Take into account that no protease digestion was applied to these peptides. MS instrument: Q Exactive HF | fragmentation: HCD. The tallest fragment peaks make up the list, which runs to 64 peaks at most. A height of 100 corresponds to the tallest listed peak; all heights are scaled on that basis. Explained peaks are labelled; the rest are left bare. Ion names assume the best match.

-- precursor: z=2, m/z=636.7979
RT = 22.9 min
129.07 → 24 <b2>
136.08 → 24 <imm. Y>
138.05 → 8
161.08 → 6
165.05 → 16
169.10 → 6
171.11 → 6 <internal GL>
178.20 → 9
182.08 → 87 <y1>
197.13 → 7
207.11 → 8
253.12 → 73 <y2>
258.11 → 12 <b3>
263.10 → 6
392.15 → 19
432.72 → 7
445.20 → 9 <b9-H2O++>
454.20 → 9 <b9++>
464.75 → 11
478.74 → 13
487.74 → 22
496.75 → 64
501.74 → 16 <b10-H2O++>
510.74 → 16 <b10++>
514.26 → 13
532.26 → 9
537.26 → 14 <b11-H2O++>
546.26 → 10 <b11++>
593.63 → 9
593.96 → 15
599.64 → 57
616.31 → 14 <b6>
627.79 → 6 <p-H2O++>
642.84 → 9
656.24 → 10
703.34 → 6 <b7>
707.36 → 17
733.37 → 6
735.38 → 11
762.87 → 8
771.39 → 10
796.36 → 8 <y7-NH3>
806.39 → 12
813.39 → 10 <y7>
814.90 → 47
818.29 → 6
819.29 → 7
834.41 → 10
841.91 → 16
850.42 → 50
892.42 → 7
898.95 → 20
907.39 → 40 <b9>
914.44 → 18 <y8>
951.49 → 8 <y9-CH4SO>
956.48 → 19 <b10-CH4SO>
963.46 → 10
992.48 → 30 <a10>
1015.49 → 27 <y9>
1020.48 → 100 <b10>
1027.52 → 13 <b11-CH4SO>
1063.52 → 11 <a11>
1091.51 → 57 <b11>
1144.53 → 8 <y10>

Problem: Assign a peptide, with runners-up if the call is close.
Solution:
* GAETTRSM(ox)GLAY (prob. 0.99)

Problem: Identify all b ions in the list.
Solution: b2, b3, b6, b7, b9, b10 and b11.